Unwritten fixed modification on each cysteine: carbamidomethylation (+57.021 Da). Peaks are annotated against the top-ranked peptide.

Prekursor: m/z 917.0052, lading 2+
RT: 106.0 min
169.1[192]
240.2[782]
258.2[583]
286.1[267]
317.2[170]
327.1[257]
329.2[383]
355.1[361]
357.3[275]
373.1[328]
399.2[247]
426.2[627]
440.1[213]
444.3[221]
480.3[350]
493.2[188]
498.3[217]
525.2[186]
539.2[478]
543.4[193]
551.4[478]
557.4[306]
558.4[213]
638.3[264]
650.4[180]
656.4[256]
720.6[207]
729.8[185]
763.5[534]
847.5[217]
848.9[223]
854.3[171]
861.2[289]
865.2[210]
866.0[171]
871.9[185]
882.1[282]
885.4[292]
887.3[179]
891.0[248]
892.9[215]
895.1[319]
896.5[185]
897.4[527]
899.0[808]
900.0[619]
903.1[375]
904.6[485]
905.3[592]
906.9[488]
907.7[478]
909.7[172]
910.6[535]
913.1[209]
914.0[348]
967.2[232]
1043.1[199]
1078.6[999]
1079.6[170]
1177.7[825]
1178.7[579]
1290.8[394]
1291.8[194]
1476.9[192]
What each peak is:
ion	m/z
y3 +AVK	317.2
y4 +Y	480.3
y5 +A	551.4
y6 +V	650.4
y7 +L	763.5
y10 +DEA	1078.6
y11 +V	1177.7
y12 +L	1290.8
y14 +DA	1476.9
b3 +VSA	258.2
b4 +V	357.3
b6 +DA	543.4
b7 +L	656.4
b2-18	169.1
b3-18	240.2
b6-18	525.2
b7-18	638.3
a4	329.2
a5	444.3
y10 M+1	1079.6
y11 M+1	1178.7
y12 M+1	1291.8
Peptide: VSAVDALVDEALVAYAVK (confident)
Modifications: none
Precursor mass error: +1.5 ppm
Explained intensity: 39%
Bond coverage: 10 of 17
Measured neutral mass: 1831.996 Da
Stretches of unproven order: V1-A3, D5-A6, D9-A11, A16-K18

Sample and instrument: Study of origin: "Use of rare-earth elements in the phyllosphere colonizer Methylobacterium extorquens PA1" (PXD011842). Origin (species): Methylorubrum extorquens PA1. The sample: strain: PA1; material: bacterial cells; setting: in planta (Arabidopsis thaliana phyllosphere). Proteins were digested with trypsin. Spectra were acquired by HCD fragmentation; the instrument was Orbitrap Fusion. Low-resolution MS/MS; allow 0.5 m/z on fragment masses.